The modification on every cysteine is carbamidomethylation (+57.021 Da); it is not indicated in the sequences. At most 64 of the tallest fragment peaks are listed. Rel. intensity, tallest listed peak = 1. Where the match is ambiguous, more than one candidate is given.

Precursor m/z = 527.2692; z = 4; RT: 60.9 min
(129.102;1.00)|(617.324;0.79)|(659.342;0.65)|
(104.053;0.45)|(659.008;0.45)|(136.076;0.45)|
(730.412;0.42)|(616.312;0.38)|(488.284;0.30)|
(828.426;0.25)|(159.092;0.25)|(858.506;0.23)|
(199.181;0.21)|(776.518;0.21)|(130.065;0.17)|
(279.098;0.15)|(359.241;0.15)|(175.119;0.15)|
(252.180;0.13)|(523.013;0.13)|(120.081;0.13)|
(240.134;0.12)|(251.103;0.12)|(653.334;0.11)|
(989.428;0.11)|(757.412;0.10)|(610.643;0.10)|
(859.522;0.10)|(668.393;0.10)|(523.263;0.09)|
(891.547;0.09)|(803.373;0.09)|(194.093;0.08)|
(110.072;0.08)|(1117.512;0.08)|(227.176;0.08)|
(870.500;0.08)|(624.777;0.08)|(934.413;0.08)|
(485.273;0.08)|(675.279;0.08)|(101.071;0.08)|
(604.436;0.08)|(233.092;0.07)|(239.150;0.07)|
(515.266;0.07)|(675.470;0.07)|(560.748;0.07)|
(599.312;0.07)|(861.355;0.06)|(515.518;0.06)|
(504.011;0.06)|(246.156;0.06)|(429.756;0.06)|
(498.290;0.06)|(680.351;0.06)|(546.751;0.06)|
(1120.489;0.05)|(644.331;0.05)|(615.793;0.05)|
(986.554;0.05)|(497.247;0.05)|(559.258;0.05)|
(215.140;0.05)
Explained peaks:
* 101.071 = immonium Q
* 104.053 = immonium M
* 159.092 = immonium W
* 175.119 = y1
* 246.156 = y2
* 359.241 = y3
* 429.756 = y7++
* 485.273 = y8-NH3++
* 488.284 = y4
* 497.247 = b11+++
* 523.013 = p-NH3++++
* 523.263 = p-NH3++++ M+1
* 560.748 = b8++
* 599.312 = y5-H2O
* 616.312 = y14+++
* 617.324 = y5
* 624.777 = b9++
* 659.008 = y15+++
* 659.342 = y15+++ M+1
* 730.412 = y6
* 803.373 = b6
* 858.506 = y7
* 934.413 = b7
* 986.554 = y8
* 1120.489 = b8
Possible identities:
* MKEREEMWQKIEELAR | near certain, 99%
Cleavages seen: 12 of 15 | Protein: Serine/threonine-protein phosphatase 2A 56 kDa regulatory subunit delta isoform (PPP2R5D, Q14738) | Protein positions: 499-514

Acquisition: organism=Homo sapiens. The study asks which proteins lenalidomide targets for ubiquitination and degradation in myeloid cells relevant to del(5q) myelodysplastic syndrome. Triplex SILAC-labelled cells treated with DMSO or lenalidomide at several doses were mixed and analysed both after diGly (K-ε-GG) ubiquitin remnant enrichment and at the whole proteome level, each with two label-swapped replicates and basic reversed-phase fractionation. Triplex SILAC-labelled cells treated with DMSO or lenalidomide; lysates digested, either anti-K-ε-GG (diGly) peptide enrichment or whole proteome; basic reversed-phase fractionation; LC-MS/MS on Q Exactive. Sample conditions: extract: whole proteome; method: triplex SILAC (light/medium/heavy), basic reversed-phase fractionation, Q Exactive; silac mix: light DMSO, medium lenalidomide 1 uM, heavy lenalidomide 10 uM; fraction: 10. The proteins were cleaved with trypsin. Fragmentation was carried out by HCD.